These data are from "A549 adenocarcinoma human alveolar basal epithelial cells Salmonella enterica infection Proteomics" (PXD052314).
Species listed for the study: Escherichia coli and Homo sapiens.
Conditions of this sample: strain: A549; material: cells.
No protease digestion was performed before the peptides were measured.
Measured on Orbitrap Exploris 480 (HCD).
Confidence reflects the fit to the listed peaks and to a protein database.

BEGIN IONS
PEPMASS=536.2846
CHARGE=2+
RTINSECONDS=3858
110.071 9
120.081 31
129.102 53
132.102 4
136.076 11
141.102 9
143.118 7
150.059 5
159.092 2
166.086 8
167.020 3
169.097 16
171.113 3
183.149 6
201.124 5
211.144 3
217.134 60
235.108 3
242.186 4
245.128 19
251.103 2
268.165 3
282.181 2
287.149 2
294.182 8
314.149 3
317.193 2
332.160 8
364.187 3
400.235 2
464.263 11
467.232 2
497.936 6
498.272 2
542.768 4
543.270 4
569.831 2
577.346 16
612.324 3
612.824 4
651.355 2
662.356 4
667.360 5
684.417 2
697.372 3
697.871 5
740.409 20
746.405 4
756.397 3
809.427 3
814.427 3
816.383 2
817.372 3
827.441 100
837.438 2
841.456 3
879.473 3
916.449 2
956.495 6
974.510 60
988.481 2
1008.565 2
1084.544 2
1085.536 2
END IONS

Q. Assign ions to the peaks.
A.
317.193,y3 +RAA
464.263,y4 +F
577.346,y5 +L
740.409,y6 +Y
827.441,y7 +S
974.510,y8 +F
245.128,b2 +PF
332.160,b3 +S
809.427,y7-H2O
956.495,y8-H2O
314.149,b3-H2O
217.134,a2
235.108,internal FS
251.103,internal SY
364.187,internal SYL
120.081,F immonium
136.076,Y immonium

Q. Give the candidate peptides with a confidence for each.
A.
1. PFSYLFRAA [0.99]

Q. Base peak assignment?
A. Ion y7 is the peak at m/z 827.441: the last 7 residues (SYLFRAA), charge 1+.

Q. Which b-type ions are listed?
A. b2 and b3.

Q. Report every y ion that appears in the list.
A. y3, y4, y5, y6, y7 and y8.